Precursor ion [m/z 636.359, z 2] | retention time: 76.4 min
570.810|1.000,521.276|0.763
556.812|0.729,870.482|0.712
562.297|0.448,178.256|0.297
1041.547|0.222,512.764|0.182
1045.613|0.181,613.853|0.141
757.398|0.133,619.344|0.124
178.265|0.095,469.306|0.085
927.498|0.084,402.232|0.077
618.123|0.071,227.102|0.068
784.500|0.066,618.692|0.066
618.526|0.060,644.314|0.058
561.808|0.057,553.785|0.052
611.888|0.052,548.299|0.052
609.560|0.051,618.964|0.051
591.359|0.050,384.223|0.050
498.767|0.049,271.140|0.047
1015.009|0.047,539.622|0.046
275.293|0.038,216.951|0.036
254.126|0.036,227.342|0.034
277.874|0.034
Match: PENFRLLGNVL, very strong, 99%
Modified residues: none
Bonds covered: 8 of 10
What each peak is:
- b10^2+, 570.810
- b9^2+, 521.276
- b7, 870.482
- b10-NH3^2+, 562.297
- b9, 1041.547
- b9-NH3^2+, 512.764
- y9, 1045.613
- b6, 757.398
- b8, 927.498
- y4, 402.232
- b2, 227.102
- y7, 784.500
- b5, 644.314
- b10-H2O^2+, 561.808
- y4-H2O, 384.223
- int GNV, 271.140

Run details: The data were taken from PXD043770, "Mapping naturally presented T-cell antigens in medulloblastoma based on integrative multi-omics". Taxon: Homo sapiens. Sample details: material: brain tumor tissue; clinical group: medulloblastoma; extract: HLA class I immunoprecipitation (W6/32). The peptides went into the measurement without being digested by a protease. MS instrument: Orbitrap Fusion Lumos | fragmentation: CID.